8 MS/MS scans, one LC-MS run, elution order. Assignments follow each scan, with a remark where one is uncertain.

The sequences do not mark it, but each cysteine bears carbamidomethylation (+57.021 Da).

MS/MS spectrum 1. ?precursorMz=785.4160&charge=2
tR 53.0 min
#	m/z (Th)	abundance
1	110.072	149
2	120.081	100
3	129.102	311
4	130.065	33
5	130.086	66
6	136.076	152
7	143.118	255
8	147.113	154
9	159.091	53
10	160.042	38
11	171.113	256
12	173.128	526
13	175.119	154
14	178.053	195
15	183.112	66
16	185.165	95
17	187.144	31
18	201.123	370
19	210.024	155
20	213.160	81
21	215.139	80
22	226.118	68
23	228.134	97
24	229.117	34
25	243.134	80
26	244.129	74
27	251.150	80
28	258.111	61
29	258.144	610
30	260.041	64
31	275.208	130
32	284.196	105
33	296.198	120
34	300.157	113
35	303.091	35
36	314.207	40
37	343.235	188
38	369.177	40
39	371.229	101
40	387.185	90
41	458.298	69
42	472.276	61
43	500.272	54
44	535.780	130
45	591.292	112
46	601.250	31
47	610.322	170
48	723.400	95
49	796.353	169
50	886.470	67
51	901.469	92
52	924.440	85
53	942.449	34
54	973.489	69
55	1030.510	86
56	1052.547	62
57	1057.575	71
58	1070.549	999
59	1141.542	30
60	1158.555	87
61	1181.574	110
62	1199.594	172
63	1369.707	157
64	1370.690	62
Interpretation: SLGLEPSYLGYDKK
Reliability: 0.90
Ions assigned:
| m/z | ion |
|---|---|
| 129.102 | y(1)-H2O |
| 130.086 | y(1)-NH3 |
| 136.076 | imm(Y) |
| 143.118 | internal LG-CO |
| 147.113 | y(1) |
| 171.113 | internal LG |
| 173.128 | a(2) |
| 183.112 | b(2)-H2O |
| 201.123 | b(2) |
| 215.139 | internal LE-CO |
| 243.134 | internal LE |
| 244.129 | internal DK |
| 258.144 | b(3) |
| 275.208 | y(2) |
| 284.196 | internal LGL |
| 300.157 | internal GLE |
| 343.235 | a(4) |
| 371.229 | b(4) |
| 472.276 | a(5) |
| 500.272 | b(5) |
| 535.780 | y(9)²⁺ |
| 591.292 | y(10)-H2O²⁺ |
| 610.322 | y(5) |
| 723.400 | y(6) |
| 886.470 | y(7) |
| 973.489 | y(8) |
| 1052.547 | y(9)-H2O |
| 1070.549 | y(9) |
| 1181.574 | y(10)-H2O |
| 1199.594 | y(10) |
| 1369.707 | y(12) |

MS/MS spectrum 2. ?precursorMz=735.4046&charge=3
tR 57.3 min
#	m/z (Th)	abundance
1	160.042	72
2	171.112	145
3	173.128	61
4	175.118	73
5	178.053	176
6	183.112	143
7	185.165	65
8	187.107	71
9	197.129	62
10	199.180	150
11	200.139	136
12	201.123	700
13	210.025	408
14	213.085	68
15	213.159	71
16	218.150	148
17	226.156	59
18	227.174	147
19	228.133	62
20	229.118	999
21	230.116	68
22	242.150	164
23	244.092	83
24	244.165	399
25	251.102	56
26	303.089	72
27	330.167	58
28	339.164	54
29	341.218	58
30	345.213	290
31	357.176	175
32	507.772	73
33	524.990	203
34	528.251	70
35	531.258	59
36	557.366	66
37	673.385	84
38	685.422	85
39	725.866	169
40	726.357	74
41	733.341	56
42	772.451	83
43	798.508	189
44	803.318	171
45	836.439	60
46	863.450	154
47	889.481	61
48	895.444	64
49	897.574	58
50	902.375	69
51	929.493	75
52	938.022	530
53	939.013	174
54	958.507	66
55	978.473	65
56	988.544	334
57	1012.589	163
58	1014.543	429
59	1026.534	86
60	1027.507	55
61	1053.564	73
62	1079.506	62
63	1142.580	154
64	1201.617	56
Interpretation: VETPARPANQQDVIQLVTPK
Reliability: 0.90
Ions assigned:
| m/z | ion |
|---|---|
| 185.165 | internal VI-CO |
| 201.123 | a(2) |
| 213.159 | internal VI |
| 226.156 | y(2)-H2O |
| 229.118 | b(2) |
| 242.150 | internal IQ |
| 244.092 | internal QD |
| 244.165 | y(2) |
| 330.167 | b(3) |
| 341.218 | internal VIQ |
| 345.213 | y(3) |
| 557.366 | y(5) |
| 685.422 | y(6) |
| 798.508 | y(7) |
| 897.574 | y(8) |
| 938.022 | y(17)²⁺ |
| 988.544 | y(18)²⁺ |

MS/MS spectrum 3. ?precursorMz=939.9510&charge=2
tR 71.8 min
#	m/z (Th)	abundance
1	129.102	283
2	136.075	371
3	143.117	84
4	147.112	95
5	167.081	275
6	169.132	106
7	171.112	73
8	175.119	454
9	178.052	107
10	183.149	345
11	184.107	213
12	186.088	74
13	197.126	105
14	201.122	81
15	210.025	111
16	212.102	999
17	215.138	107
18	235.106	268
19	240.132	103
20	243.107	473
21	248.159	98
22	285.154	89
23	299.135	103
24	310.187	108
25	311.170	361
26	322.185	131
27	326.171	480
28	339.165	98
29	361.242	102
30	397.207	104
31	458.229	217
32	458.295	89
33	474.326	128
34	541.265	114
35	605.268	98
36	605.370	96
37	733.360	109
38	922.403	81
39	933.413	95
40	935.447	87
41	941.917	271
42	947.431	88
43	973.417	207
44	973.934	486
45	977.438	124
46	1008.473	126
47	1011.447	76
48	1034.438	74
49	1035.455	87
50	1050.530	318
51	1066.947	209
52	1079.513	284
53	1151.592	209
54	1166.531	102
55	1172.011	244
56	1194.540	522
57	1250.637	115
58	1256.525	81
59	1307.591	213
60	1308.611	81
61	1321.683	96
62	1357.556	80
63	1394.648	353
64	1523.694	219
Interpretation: ANGLESLDACNEMLLTK
Reliability: 0.99
Ions assigned:
| m/z | ion |
|---|---|
| 129.102 | y(1)-H2O |
| 147.112 | y(1) |
| 186.088 | b(2) |
| 243.107 | b(3) |
| 248.159 | y(2) |
| 285.154 | internal NGL |
| 339.165 | b(4)-NH3 |
| 361.242 | y(3) |
| 474.326 | y(4) |
| 605.370 | y(5) |
| 1008.473 | y(8) |
| 1079.513 | y(9) |
| 1194.540 | y(10) |
| 1256.525 | b(12)-H2O |
| 1394.648 | y(12) |
| 1523.694 | y(13) |

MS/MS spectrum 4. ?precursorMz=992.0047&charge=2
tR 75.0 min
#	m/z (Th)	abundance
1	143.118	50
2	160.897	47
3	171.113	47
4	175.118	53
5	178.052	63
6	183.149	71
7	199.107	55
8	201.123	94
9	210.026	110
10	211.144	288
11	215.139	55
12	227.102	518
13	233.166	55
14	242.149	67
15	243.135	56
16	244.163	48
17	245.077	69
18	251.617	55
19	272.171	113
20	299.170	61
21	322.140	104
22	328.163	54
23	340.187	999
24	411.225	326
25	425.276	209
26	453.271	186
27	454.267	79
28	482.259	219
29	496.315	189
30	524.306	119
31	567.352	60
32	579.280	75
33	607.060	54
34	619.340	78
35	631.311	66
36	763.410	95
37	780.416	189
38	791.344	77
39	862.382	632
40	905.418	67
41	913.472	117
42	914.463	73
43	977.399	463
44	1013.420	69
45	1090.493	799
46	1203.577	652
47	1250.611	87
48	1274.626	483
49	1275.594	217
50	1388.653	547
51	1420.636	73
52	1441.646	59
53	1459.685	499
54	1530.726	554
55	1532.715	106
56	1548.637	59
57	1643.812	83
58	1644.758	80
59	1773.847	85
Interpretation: LPEIAANAILDACTGSNPR
Reliability: 0.99
Ions assigned:
| m/z | ion |
|---|---|
| 175.118 | y(1) |
| 183.149 | a(2) |
| 199.107 | internal PE-CO |
| 211.144 | b(2) |
| 215.139 | internal EI-CO |
| 227.102 | internal PE |
| 243.135 | internal EI |
| 272.171 | y(2) |
| 299.170 | internal NAI |
| 328.163 | internal AANA |
| 340.187 | b(3) |
| 411.225 | internal PEIA |
| 425.276 | a(4) |
| 453.271 | b(4) |
| 482.259 | internal PEIAA |
| 496.315 | a(5) |
| 524.306 | b(5) |
| 631.311 | y(6) |
| 780.416 | b(8) |
| 791.344 | y(7) |
| 862.382 | y(8) |
| 977.399 | y(9) |
| 1090.493 | y(10) |
| 1203.577 | y(11) |
| 1274.626 | y(12) |
| 1388.653 | y(13) |
| 1459.685 | y(14) |
| 1530.726 | y(15) |
| 1643.812 | y(16) |

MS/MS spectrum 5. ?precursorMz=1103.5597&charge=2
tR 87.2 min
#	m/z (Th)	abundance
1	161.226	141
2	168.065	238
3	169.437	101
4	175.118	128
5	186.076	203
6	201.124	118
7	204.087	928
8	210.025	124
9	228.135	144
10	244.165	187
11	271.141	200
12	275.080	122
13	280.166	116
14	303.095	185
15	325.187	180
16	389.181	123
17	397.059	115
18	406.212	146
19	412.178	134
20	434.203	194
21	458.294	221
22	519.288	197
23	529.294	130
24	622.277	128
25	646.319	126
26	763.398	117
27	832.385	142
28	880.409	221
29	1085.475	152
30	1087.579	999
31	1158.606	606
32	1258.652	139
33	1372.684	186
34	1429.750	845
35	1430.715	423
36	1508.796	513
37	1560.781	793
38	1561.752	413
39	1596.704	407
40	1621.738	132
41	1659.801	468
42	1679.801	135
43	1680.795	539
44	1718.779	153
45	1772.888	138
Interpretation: GGVGYIVMGDVAPINSFSPTPK
Reliability: 0.90
Ions assigned:
| m/z | ion |
|---|---|
| 244.165 | y(2) |
| 271.141 | b(4) |
| 325.187 | internal PIN |
| 434.203 | b(5) |
| 529.294 | y(5) |
| 646.319 | internal PINSFS |
| 763.398 | y(7) |
| 1087.579 | y(10) |
| 1158.606 | y(11) |
| 1372.684 | y(13) |
| 1429.750 | y(14) |
| 1560.781 | y(15) |
| 1659.801 | b(17)-H2O |

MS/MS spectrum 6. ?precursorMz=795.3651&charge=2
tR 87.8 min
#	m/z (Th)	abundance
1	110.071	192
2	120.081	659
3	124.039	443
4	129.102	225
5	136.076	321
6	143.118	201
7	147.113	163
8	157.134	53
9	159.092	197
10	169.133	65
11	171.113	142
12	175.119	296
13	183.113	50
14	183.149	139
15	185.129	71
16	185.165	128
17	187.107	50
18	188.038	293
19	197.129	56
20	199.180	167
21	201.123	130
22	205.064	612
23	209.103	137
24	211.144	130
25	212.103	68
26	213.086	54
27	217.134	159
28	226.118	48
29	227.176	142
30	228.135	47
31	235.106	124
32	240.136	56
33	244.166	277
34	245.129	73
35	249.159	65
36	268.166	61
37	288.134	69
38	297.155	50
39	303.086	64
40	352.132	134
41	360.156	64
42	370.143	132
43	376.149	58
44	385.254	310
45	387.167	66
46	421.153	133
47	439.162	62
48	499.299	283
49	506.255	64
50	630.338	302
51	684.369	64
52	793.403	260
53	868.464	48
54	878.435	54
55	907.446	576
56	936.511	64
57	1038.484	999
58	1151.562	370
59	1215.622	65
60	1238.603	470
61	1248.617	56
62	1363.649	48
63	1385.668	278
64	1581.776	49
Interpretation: GM[Oxidation]FSIMNYMNPLR
Reliability: 0.99
Ions assigned:
| m/z | ion |
|---|---|
| 120.081 | imm(F) |
| 136.076 | imm(Y) |
| 175.119 | y(1) |
| 183.113 | internal SI-H2O |
| 183.149 | internal PL-CO |
| 201.123 | internal SI |
| 205.064 | b(2) |
| 211.144 | internal PL |
| 212.103 | internal NP |
| 217.134 | internal IM-CO |
| 235.106 | internal FS |
| 245.129 | internal IM |
| 288.134 | b(3)-CH4SO |
| 352.132 | b(3) |
| 385.254 | y(3) |
| 421.153 | b(4)-H2O |
| 439.162 | b(4) |
| 499.299 | y(4) |
| 630.338 | y(5) |
| 793.403 | y(6) |
| 907.446 | y(7) |
| 1038.484 | y(8) |
| 1151.562 | y(9) |
| 1238.603 | y(10) |
| 1385.668 | y(11) |

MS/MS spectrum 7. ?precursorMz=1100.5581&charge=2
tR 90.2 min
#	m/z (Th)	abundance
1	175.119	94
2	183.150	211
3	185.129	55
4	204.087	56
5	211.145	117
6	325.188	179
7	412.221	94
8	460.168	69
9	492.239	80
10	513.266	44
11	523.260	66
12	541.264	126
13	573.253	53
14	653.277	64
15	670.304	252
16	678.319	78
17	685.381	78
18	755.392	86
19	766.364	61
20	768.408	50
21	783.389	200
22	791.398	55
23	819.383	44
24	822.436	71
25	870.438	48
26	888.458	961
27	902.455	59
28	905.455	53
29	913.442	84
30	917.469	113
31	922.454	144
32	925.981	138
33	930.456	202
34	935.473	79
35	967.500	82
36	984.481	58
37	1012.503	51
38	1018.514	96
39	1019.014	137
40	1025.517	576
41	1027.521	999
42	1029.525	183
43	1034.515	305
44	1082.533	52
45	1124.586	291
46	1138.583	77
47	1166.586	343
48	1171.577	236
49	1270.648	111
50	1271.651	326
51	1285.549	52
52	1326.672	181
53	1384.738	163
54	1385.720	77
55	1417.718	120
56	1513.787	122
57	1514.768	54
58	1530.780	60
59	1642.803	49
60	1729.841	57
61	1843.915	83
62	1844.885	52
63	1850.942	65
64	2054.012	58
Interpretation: IAVFGGGTGNPFFSTDTATALR
Reliability: 0.60
Ions assigned:
| m/z | ion |
|---|---|
| 175.119 | y(1) |
| 185.129 | b(2) |
| 917.469 | y(9)-H2O |
| 935.473 | y(9) |
| 1082.533 | y(10) |
| 1326.672 | y(12) |

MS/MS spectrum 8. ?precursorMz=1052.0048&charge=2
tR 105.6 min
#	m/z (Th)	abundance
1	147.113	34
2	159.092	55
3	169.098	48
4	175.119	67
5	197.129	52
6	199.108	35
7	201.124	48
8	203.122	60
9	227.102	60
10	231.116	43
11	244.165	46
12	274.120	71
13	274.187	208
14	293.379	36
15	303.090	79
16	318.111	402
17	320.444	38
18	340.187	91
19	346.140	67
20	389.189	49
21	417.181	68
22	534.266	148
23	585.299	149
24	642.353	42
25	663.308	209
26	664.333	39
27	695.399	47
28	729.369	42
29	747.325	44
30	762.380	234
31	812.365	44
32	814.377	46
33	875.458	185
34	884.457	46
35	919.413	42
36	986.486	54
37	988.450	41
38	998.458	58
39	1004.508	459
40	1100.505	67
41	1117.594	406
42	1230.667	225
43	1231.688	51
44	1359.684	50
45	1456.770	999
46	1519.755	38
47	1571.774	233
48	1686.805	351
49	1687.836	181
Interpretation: ADMVDDPELLELVEMEVR
Reliability: 0.50
Alternatives: ADMVDDPELIELVEMEVR - 0.50
The sequence fits with Ile and with Leu.
Ions assigned, assuming the first:
| m/z | ion |
|---|---|
| 175.119 | y(1) |
| 199.108 | internal PE-CO |
| 203.122 | internal MV-CO |
| 227.102 | internal PE |
| 231.116 | internal MV |
| 274.187 | y(2) |
| 318.111 | b(3) |
| 340.187 | internal PEL |
| 346.140 | internal DMV |
| 417.181 | b(4) |
| 534.266 | y(4) |
| 663.308 | y(5) |
| 695.399 | internal PELLEL |
| 762.380 | y(6) |
| 875.458 | y(7) |
| 884.457 | y(15)-H2O²⁺ |
| 986.486 | y(8)-H2O |
| 1004.508 | y(8) |
| 1117.594 | y(9) |
| 1230.667 | y(10) |
| 1456.770 | y(12) |
| 1571.774 | y(13) |
| 1686.805 | y(14) |

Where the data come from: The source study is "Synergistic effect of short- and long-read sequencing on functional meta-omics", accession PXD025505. The sample: organism: human gut metagenome; material: feces; clinical group: healthy; extract: protein fraction from sequential DNA/RNA/protein extraction, in-gel tryptic digest. The proteins had been digested by trypsin. MS instrument: Q Exactive HF.